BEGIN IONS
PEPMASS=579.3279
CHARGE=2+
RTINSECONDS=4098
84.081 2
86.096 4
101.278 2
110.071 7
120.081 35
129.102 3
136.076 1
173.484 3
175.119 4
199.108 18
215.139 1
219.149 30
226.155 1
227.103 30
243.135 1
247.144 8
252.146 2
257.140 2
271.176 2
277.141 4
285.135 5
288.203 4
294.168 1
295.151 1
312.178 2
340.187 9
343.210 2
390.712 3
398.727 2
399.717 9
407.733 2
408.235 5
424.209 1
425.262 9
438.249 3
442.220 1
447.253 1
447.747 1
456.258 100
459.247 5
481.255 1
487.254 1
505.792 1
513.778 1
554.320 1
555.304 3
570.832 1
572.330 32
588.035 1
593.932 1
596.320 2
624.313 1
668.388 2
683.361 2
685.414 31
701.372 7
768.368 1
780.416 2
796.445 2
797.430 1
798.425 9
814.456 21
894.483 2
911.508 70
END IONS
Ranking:
1. FVPEIFHRI (99%)
Modified residues: none | Monoisotopic mass: 1156.6393 Da | Share of listed intensity explained: 86% | Bonds covered: 8 of 8 | Source protein: DNA topoisomerase 3-alpha (TOP3A, Q13472) | Precursor neutral mass: 1156.641 Da | Order not shown by the fragments: none
Annotated peaks:
ion	m/z
imm(L/I)	86.096
imm(H)	110.071
imm(F)	120.081
PE-CO internal	199.108
EI-CO internal	215.139
a2	219.149
PE internal	227.103
EI internal	243.135
b2	247.144
FH-CO internal	257.140
y2-NH3	271.176
FH internal	285.135
y2	288.203
HR internal	294.168
PEI internal	340.187
y5²⁺	343.210
y6-H2O²⁺	398.727
y6²⁺	407.733
y3-NH3	408.235
y3	425.262
y7-H2O²⁺	447.253
y7-NH3²⁺	447.747
y7²⁺	456.258
PEIF internal	487.254
y8²⁺	505.792
b8²⁺	513.778
y4-H2O	554.320
y4-NH3	555.304
y4	572.330
PEIFH internal	624.313
y5-NH3	668.388
y5	685.414
PEIFHR internal	780.416
y6-H2O	796.445
y6-NH3	797.430
y6	814.456
y7-NH3	894.483
y7	911.508

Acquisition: This one is from Homo sapiens. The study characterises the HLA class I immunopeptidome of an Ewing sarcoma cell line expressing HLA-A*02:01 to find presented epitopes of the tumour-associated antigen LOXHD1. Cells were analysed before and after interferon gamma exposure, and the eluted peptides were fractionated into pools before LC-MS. Conditions of this sample: run type: fraction series; strain: SK-N-MC expressing HLA-A*02:01; material: cells; health: Ewing sarcoma; treatment: interferon gamma; dose: 100 IU/mL; time: 24 h; extract: HLA class I peptides (bb7.2 immunoprecipitation); fraction: 9. The peptides went into the measurement without being digested by a protease. Fragmentation was carried out by HCD, with Orbitrap Fusion as the instrument.